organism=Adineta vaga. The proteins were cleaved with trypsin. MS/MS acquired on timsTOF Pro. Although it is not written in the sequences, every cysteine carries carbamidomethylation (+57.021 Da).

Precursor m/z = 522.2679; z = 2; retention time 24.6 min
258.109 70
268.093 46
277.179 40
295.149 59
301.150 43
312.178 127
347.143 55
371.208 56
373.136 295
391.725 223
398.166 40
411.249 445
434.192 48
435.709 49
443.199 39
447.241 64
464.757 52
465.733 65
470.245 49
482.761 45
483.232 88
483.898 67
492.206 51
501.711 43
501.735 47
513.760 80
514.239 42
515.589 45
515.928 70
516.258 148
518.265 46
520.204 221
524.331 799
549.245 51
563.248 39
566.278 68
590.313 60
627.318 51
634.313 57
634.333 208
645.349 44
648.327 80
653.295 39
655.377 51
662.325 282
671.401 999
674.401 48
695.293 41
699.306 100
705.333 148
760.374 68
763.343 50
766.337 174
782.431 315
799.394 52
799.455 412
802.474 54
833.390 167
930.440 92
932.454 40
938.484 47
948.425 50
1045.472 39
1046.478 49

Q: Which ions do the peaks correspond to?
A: 671.401 y5, 524.331 y4, 411.249 y3, 799.455 y6, 782.431 y6-17, 373.136 b3, 520.204 b4, 312.178 y2, 513.760 precursor-17^2, 258.109 int(EQ), 295.149 y2-17, 464.757 y7^2, 492.206 a4, 518.265 int(EQFI)

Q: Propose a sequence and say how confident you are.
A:
- DEQFIVHR 0.99
Looks chimeric with: DRYNLHAFNDGDK [z=3] - 434.192 y4, 549.245 b4, 662.325 b5, 766.337 y7